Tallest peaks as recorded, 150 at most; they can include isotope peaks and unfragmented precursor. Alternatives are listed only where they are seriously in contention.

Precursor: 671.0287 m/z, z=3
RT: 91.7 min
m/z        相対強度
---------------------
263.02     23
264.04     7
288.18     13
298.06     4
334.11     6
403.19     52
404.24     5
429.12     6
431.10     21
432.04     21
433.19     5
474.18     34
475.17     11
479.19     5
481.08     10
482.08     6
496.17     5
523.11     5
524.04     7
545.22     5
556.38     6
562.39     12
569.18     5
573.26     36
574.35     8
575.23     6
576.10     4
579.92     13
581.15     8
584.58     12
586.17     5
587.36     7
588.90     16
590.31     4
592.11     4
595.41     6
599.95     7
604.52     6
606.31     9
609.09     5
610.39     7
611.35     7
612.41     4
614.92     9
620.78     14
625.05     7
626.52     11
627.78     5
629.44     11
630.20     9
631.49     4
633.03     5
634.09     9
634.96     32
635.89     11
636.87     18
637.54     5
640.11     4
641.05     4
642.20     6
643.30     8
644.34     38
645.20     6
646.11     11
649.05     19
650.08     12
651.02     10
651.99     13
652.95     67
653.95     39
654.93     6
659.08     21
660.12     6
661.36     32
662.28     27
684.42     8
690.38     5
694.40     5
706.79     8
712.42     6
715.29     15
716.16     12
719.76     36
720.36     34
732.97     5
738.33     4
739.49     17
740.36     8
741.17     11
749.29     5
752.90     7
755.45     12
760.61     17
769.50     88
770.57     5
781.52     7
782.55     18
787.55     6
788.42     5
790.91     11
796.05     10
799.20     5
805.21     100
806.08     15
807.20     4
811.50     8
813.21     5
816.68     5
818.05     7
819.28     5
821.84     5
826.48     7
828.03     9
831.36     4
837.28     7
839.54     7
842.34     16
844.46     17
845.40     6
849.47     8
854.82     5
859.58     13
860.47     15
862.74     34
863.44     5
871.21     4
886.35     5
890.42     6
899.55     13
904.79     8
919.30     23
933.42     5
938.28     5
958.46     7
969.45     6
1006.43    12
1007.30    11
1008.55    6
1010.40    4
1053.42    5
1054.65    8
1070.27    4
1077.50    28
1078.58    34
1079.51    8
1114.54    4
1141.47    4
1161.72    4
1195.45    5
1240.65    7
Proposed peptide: DKVPAEVVSEIEAAVADLR 99%
PTMs: none | Calculated mass: 2010.0633 Da | Precursor error: +0.5 ppm | Explained intensity: 34% | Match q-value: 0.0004 | Residues whose order the peaks leave open: D1-V7, V8-E10
Identified fragments: y2 = 288.18, y3 = 403.19, y4 = 474.18, y5 = 573.26, y6 = 644.34, y7 = 715.29, y8 = 844.46, y12^2 = 636.87, b7 = 739.49, b10 = 1054.65, b11^2 = 584.58, b12^2 = 649.05, b13^2 = 684.42, b14^2 = 719.76, b15^2 = 769.50, b16^2 = 805.21, b17^2 = 862.74, b18^2 = 919.30, b16-18^2 = 796.05, y3 iso1 = 404.24, y4 iso1 = 475.17, y5 iso1 = 574.35, y6 iso1 = 645.20, b7 iso1 = 740.36, y8 iso1 = 845.40

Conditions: The protein sample was treated with trypsin for digestion. The fragments were produced by CID. MS2 resolution: low (0.5 m/z tolerance).